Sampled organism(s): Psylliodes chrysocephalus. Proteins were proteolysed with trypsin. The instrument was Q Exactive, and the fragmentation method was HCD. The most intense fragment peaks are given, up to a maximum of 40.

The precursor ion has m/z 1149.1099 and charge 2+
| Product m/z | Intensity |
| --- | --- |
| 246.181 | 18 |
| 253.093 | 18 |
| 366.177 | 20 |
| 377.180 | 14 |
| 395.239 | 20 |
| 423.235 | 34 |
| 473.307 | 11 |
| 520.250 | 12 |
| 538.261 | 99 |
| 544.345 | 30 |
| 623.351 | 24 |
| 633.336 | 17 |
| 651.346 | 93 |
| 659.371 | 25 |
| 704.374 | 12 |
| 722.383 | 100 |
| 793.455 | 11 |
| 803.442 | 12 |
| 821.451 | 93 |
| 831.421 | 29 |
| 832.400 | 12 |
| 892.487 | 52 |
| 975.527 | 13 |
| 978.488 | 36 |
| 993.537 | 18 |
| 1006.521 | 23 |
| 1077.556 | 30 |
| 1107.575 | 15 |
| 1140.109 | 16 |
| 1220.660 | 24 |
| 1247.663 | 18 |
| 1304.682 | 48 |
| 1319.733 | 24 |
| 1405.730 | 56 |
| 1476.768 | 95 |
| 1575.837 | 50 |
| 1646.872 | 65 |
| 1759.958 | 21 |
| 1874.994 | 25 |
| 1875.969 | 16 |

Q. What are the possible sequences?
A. ATLHDIAVATGGIVFGDDANIVK
Reliability: high, 99%

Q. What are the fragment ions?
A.
- 246.181: y2
- 253.093: HD internal
- 366.177: LHD internal
- 395.239: a4
- 423.235: b4
- 473.307: y4
- 520.250: b5-H2O
- 538.261: b5
- 544.345: y5
- 623.351: a6
- 633.336: b6-H2O
- 651.346: b6
- 659.371: y6
- 704.374: b7-H2O
- 722.383: b7
- 793.455: a8
- 803.442: b8-H2O
- 821.451: b8
- 831.421: y8
- 892.487: b9
- 975.527: b10-H2O
- 978.488: y9
- 993.537: b10
- 1006.521: y20(2+)
- 1077.556: y10
- 1107.575: b12
- 1140.109: parent-H2O(2+)
- 1220.660: b13
- 1247.663: y12
- 1304.682: y13
- 1319.733: b14
- 1405.730: y14
- 1476.768: y15
- 1575.837: y16
- 1646.872: y17
- 1759.958: y18
- 1874.994: y19